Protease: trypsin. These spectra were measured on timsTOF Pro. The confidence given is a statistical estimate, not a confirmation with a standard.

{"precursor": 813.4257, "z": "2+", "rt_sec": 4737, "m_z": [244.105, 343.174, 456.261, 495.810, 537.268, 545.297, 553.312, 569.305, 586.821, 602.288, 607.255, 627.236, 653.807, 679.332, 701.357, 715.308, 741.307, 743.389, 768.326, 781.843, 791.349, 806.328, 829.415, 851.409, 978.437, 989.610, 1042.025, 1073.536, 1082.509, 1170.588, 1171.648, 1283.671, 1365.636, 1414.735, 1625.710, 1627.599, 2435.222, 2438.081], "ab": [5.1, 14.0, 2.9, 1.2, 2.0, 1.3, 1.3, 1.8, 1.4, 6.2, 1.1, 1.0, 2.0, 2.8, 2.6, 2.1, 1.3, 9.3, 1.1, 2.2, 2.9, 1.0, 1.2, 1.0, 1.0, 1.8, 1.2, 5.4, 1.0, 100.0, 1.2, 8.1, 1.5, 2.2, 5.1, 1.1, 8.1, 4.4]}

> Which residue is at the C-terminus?
That is arginine (R).

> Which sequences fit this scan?
GWVIPPFQVPENSR
How sure: high

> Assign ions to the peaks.
  1170.588 y10
  343.174 b3
  1283.671 y11
  602.288 y5
  1073.536 y9
  244.105 b2
  456.261 b4
  701.357 y6
  537.268 y9(2+)
  569.305 internal-PPFQV
  553.312 b5
  829.415 y7

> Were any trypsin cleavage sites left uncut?
It has none.